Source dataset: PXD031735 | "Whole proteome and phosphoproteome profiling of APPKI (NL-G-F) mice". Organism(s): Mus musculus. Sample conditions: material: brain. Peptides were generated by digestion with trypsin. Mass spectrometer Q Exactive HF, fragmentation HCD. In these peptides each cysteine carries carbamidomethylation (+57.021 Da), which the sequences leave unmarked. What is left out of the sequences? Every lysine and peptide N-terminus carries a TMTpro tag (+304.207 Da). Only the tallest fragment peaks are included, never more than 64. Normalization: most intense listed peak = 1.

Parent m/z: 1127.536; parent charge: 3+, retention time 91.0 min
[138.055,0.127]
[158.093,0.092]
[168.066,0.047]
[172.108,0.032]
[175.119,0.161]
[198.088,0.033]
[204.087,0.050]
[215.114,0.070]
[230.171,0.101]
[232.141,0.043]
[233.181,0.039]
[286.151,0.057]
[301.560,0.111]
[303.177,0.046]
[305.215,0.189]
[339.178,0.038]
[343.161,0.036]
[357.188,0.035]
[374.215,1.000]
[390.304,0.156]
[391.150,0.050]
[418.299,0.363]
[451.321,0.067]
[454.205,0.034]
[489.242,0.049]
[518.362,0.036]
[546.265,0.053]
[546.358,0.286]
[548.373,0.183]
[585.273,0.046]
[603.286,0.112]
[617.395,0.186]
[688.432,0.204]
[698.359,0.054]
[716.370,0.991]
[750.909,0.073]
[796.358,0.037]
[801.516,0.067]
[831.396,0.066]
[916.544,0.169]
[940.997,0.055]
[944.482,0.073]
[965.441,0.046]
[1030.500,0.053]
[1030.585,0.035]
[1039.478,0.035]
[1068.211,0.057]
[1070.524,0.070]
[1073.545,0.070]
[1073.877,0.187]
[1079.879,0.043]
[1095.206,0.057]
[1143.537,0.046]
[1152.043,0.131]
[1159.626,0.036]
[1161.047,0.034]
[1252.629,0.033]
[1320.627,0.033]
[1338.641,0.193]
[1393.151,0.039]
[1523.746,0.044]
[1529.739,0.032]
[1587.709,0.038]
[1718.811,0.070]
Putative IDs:
1) LQAALDNEAGGRPAM(ox)EPGNGS(ph)LDLGGDAAGR: near certain, 99%
Chemical formula: C129[13C]7H224N41[15N]2O53PS; Protein: Heterogeneous nuclear ribonucleoprotein U (Hnrnpu, Q8VEK3); Position in protein: 38-68; Measured neutral mass: 3379.586 Da; Stretches of unproven order: A9-R12, P13-S21
Peak assignments: 158.093 is y1-NH3 | 175.119 is y1 | 215.114 is y2-NH3 | 232.141 is y2 | 286.151 is y3-NH3 | 303.177 is y3 | 305.215 is cleaved tag | 343.161 is LDN internal | 357.188 is y4-NH3 | 374.215 is y4 | 390.304 is a1 | 418.299 is b1 | 489.242 is y5 | 518.362 is a2 | 546.265 is y6 | 546.358 is b2 | 585.273 is y7-H2O | 603.286 is y7 | 617.395 is b3 | 688.432 is b4 | 698.359 is y8-H2O | 716.370 is y8 | 750.909 is b12++ | 801.516 is b5 | 831.396 is y9 | 916.544 is b6 | 944.482 is y10 | 1030.585 is b7 | 1070.524 is y12-H3PO4 | 1159.626 is b8 | 1338.641 is y15-H3PO4